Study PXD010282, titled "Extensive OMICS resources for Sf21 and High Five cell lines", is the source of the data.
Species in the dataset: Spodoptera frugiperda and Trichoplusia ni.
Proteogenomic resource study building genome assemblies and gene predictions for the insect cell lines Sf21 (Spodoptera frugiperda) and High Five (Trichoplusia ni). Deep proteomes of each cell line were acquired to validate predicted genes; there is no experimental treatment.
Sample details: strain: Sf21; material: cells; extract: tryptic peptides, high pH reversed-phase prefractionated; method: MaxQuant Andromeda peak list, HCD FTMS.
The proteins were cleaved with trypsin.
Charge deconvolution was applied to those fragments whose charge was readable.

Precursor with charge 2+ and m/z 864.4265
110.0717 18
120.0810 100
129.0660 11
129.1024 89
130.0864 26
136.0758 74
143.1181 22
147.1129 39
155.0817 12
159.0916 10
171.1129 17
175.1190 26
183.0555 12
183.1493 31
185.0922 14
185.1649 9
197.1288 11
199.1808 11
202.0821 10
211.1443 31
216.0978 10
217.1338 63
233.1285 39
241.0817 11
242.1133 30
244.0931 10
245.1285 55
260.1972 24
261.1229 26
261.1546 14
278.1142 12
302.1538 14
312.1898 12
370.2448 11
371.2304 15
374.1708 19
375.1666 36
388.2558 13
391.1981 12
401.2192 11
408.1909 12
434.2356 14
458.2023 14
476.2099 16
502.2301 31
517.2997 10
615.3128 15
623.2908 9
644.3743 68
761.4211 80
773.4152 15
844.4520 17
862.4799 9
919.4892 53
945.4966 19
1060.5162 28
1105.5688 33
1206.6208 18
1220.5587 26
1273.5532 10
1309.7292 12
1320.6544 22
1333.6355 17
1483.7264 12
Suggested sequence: FPYNTWGTPFEQLK - 0.99
Modified residues: none
Monoisotopic mass: 1726.8355 Da
Intensity explained: 62%
Bond coverage: 10 of 13
Neutral mass: 1726.838 Da
Stretches of unproven order: F1-P2, G7-T8, P9-F10
What each peak is:
110.0717 18 n/a
120.0810 100 imm(F)
129.0660 11 n/a
129.1024 89 y1-H2O
130.0864 26 y1-NH3
136.0758 74 imm(Y)
143.1181 22 n/a
147.1129 39 y1
155.0817 12 n/a
159.0916 10 imm(W)
171.1129 17 n/a
175.1190 26 n/a
183.0555 12 n/a
183.1493 31 n/a
185.0922 14 n/a
185.1649 9 n/a
197.1288 11 n/a
199.1808 11 n/a
202.0821 10 n/a
211.1443 31 n/a
216.0978 10 internal NT
217.1338 63 a2
233.1285 39 internal PY-CO
241.0817 11 n/a
242.1133 30 n/a
244.0931 10 n/a
245.1285 55 b2
260.1972 24 y2
261.1229 26 internal PY
261.1546 14 n/a
278.1142 12 internal YN
302.1538 14 n/a
312.1898 12 n/a
370.2448 11 y3-H2O
371.2304 15 y3-NH3
374.1708 19 internal PFE
375.1666 36 internal PYN
388.2558 13 y3
391.1981 12 n/a
401.2192 11 n/a
408.1909 12 b3
434.2356 14 n/a
458.2023 14 n/a
476.2099 16 n/a
502.2301 31 internal PFEQ
517.2997 10 y4
615.3128 15 internal PFEQL
623.2908 9 b5
644.3743 68 n/a
761.4211 80 y6
773.4152 15 n/a
844.4520 17 y7-H2O
862.4799 9 n/a
919.4892 53 y8
945.4966 19 n/a
1060.5162 28 n/a
1105.5688 33 y9
1206.6208 18 y10
1220.5587 26 n/a
1273.5532 10 n/a
1309.7292 12 n/a
1320.6544 22 y11
1333.6355 17 n/a
1483.7264 12 y12